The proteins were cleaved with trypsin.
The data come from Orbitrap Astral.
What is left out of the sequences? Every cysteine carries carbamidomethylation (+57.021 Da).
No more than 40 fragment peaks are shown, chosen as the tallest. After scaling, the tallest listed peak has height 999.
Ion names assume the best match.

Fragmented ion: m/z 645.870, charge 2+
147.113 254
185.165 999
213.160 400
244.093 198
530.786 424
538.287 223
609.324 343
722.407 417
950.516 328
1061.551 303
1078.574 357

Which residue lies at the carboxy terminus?
The residue is lysine (K).

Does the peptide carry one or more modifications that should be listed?
No, nothing to report.

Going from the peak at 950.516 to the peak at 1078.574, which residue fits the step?
A gap of 128.058 fits glutamine (Q), residue mass 128.059.

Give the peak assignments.
| m/z | ion |
|---|---|
| 185.165 | a2 |
| 530.786 | y9-H2O²⁺ |
| 722.407 | y6 |
| 213.160 | b2 |
| 1078.574 | y9 |
| 609.324 | y5 |
| 950.516 | y8 |
| 1061.551 | y9-NH3 |
| 147.113 | y1 |
| 538.287 | y4 |
| 244.093 | internal-QD |

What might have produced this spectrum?
LVQDILADYLK
Certainty: very high
Runners-up: none found

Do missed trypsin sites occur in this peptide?
The peptide contains none.